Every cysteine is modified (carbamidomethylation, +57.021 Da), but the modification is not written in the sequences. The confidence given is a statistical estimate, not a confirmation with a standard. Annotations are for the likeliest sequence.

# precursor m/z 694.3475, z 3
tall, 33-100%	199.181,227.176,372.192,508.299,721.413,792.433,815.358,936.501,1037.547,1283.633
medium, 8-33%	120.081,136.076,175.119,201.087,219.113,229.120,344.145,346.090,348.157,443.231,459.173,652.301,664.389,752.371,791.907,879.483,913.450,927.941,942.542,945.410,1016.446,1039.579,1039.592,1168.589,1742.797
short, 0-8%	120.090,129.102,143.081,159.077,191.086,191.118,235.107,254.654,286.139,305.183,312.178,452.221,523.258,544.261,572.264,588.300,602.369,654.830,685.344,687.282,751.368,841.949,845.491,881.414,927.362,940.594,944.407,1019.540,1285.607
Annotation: 175.12 -> y1 +R; 312.18 -> y2 +H; 508.30 -> y4 +PV; 254.65 -> y4++; 664.39 -> y6 +GV; 721.41 -> y7 +G; 879.48 -> y9 +SA; 936.50 -> y10 +G; 1037.55 -> y11 +T; 1168.59 -> y12 +M; 1283.63 -> y13 +D; 927.94 -> y18++; 227.18 -> b2 +LL; 685.34 -> b6; 913.45 -> b8 +ID; 1019.54 -> y11-H2O; 199.18 -> a2; 159.08 -> int. TG; 229.12 -> int. LD; 344.15 -> int. LDD; 346.09 -> int. DDD; 459.17 -> int. LDDD
Rank 1: LLLDDDIDMTGSAGGVPVHR
Probability correct: 99%
Formula: C88H145N25O31S
Error: -2.5 ppm
Backbone bonds with an ion: 12 of 19
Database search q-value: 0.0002
Precursor neutral mass: 2080.021 Da

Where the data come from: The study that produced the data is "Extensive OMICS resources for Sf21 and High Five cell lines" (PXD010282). Organisms in this study: Spodoptera frugiperda and Trichoplusia ni. The sample: strain: High Five; material: cells; extract: tryptic peptides, high pH reversed-phase prefractionated; method: MaxQuant Andromeda peak list, HCD FTMS. For digestion, trypsin was used. Fragments with a clear isotope pattern were recalculated as singly charged ions.